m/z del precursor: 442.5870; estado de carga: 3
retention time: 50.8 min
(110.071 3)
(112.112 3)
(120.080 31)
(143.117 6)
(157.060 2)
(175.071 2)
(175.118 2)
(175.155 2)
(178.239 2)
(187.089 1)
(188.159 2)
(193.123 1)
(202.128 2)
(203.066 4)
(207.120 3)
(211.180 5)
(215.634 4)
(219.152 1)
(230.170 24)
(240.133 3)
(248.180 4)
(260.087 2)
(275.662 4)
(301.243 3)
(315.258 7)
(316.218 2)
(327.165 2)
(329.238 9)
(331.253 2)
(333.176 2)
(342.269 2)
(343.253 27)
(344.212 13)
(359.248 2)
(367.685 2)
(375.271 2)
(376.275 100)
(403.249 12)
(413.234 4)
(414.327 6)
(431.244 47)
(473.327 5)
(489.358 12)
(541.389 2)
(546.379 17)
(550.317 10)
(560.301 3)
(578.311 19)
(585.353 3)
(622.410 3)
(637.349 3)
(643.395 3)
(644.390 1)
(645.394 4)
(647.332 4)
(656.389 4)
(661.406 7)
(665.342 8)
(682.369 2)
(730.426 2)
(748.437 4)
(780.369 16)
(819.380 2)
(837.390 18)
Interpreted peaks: 376.275 is y(1); 489.358 is y(2); 546.379 is y(3); 661.406 is y(4); 748.437 is y(5); 344.212 is b(1); 431.244 is b(2); 578.311 is b(3); 665.342 is b(4); 780.369 is b(5); 837.390 is b(6); 359.248 is y(1)-NH3; 643.395 is y(4)-H2O; 730.426 is y(5)-H2O; 413.234 is b(2)-H2O; 560.301 is b(3)-H2O; 647.332 is b(4)-H2O; 819.380 is b(6)-H2O; 316.218 is a(1); 403.249 is a(2); 550.317 is a(3); 637.349 is a(4); 175.071 is internal SD-CO; 203.066 is internal SD; 260.087 is internal SDG; 120.080 is imm F; 230.170 is tag ion; 644.390 is y(4)-H2O isotope
Best candidate: (+229.16)-NSFSDGLK(+229.16) (high, 99%)
Modified residues: a TMT 6/10/11-plex tag on the N-terminus and a TMT 6/10/11-plex tag on K8 | Elemental formula: C53[13C]8H98N12[15N]2O18 | Monoisotopic mass: 1324.7393 Da | Mass error: -0.1 ppm | Intensity explained: 73% | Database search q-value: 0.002 | Precursor neutral mass: 1324.739 Da | Termini: one end was not made by the enzyme

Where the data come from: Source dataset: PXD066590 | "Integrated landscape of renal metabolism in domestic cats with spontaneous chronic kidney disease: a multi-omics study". The sample analysed here came from Felis catus. Sample details: material: kidney cortex. Protein cleavage by trypsin. Measured on Orbitrap Fusion Lumos.